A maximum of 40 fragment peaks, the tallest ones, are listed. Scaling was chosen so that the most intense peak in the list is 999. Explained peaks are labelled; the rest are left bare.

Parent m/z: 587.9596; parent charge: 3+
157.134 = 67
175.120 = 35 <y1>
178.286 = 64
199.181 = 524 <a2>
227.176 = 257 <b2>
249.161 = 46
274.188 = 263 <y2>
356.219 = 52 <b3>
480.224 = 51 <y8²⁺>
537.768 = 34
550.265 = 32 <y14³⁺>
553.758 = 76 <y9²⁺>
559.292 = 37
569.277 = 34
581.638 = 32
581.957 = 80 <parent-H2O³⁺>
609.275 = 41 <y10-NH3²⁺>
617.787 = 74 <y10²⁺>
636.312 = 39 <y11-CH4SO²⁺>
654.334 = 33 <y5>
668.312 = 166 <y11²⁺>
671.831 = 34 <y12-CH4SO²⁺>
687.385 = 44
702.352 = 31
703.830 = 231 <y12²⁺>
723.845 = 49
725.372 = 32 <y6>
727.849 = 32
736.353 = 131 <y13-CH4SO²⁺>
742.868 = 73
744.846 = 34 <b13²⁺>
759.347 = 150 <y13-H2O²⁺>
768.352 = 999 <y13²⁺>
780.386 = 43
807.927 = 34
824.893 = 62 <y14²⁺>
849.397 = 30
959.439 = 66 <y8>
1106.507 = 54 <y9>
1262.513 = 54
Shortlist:
  LIEATQFSM(ox)AHQDVR | 0.99
Share of listed intensity explained: 83% | Bond coverage: 11 of 14 | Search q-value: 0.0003 | Protein match: Beta sliding clamp (dnaN, P0A990) | Organism: Escherichia coli | Order not fixed by the main ion series: S8-M9, H11-D13

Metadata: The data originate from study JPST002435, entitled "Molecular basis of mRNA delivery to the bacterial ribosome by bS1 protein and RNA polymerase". Taxonomy: Escherichia coli. Sample details: fraction: peptide SEC fraction 10. Enzyme: trypsin. Note that the data were acquired on Orbitrap Fusion Lumos with HCD fragmentation.